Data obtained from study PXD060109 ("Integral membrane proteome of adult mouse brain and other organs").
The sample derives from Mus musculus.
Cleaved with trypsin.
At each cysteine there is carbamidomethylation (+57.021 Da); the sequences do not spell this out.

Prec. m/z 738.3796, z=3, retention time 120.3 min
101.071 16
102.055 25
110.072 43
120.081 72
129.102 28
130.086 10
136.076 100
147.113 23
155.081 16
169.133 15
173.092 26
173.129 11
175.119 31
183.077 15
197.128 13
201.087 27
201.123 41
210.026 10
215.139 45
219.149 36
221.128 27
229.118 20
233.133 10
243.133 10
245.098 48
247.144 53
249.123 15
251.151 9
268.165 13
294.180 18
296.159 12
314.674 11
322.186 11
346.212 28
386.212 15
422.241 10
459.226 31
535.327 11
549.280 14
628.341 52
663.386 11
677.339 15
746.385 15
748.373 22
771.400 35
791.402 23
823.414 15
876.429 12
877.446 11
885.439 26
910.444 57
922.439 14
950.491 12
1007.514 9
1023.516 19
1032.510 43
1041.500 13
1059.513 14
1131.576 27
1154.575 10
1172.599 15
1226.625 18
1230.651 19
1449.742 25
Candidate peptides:
#1 EAIEALHPESLISCQLQFK 0.99
Elemental formula: C98H157N25O31S | Monoisotopic mass: 2212.1198 Da | Error: -1.3 ppm | Intensity explained: 37% | Protein: Nuclear pore membrane glycoprotein 210 (Nup210, Q9QY81) | Protein positions: 1598-1616 | Taxon: Mus musculus | Precursor neutral mass: 2212.117 Da
Peak annotations:
101.071 16 imm(Q)
102.055 25 a1+
110.072 43 imm(H)
120.081 72 imm(F)
129.102 28 y1-H2O+
130.086 10 y1-NH3+
136.076 100 none
147.113 23 y1+
155.081 16 none
169.133 15 none
173.092 26 a2+
173.129 11 none
175.119 31 none
183.077 15 b2-H2O+
197.128 13 none
201.087 27 b2+
201.123 41 none
210.026 10 none
215.139 45 none
219.149 36 none
221.128 27 none
229.118 20 none
233.133 10 none
243.133 10 none
245.098 48 none
247.144 53 none
249.123 15 none
251.151 9 none
268.165 13 y4++
294.180 18 y2+
296.159 12 b3-H2O+
314.674 11 none
322.186 11 int. ALH
346.212 28 none
386.212 15 none
422.241 10 y3+
459.226 31 none
535.327 11 y4+
549.280 14 none
628.341 52 none
663.386 11 y5+
677.339 15 none
746.385 15 b7-H2O+
748.373 22 none
771.400 35 none
791.402 23 none
823.414 15 y6+
876.429 12 none
877.446 11 y15-NH3++
885.439 26 none
910.444 57 y7+
922.439 14 none
950.491 12 y16++
1007.514 9 none
1023.516 19 y8+
1032.510 43 none
1041.500 13 none
1059.513 14 b10-H2O+
1131.576 27 none
1154.575 10 none
1172.599 15 b11-H2O+
1226.625 18 none
1230.651 19 none
1449.742 25 y12+